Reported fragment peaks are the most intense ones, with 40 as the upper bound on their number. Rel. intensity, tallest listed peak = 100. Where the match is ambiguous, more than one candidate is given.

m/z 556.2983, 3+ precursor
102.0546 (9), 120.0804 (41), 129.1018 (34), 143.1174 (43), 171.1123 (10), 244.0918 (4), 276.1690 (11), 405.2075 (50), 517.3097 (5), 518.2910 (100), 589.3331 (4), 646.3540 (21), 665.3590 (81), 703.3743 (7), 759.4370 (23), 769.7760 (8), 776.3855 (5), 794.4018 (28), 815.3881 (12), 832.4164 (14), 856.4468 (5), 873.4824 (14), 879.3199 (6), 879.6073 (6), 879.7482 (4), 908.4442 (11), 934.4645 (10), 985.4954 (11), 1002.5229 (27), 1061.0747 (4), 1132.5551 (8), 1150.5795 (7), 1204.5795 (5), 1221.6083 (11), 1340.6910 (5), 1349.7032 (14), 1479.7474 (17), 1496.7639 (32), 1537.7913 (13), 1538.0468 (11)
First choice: GIFKAELNEFLTRE [very strong, 99%]
PTMs: none | Elemental formula: C76H119N19O23 | Monoisotopic mass: 1665.8726 Da | Precursor mass error: +0.3 ppm | Matched intensity: 81% | Backbone bonds with an ion: 10 of 13 | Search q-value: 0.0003 | Observed mass: 1665.873 Da | Order not fixed by the main ion series: G1-I2, T12-E14
Fragment assignments:
102.0546 9 immonium E
120.0804 41 immonium F
129.1018 34 ?
143.1174 43 a2+
171.1123 10 b2+
244.0918 4 int(NE)
276.1690 11 int(FK)
405.2075 50 y3+
517.3097 5 b5+
518.2910 100 y4+
589.3331 4 ?
646.3540 21 b6+
665.3590 81 y5+
703.3743 7 ?
759.4370 23 b7+
769.7760 8 ?
776.3855 5 y6-H2O+
794.4018 28 y6+
815.3881 12 ?
832.4164 14 ?
856.4468 5 b8-NH3+
873.4824 14 b8+
879.3199 6 ?
879.6073 6 ?
879.7482 4 ?
908.4442 11 y7+
934.4645 10 ?
985.4954 11 b9-NH3+
1002.5229 27 b9+
1061.0747 4 ?
1132.5551 8 b10-NH3+
1150.5795 7 y9+
1204.5795 5 y10-NH3+
1221.6083 11 y10+
1340.6910 5 ?
1349.7032 14 y11+
1479.7474 17 y12-NH3+
1496.7639 32 y12+
1537.7913 13 ?
1538.0468 11 ?

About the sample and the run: This one is from Bos taurus. The peptides were analyzed without enzymatic digestion.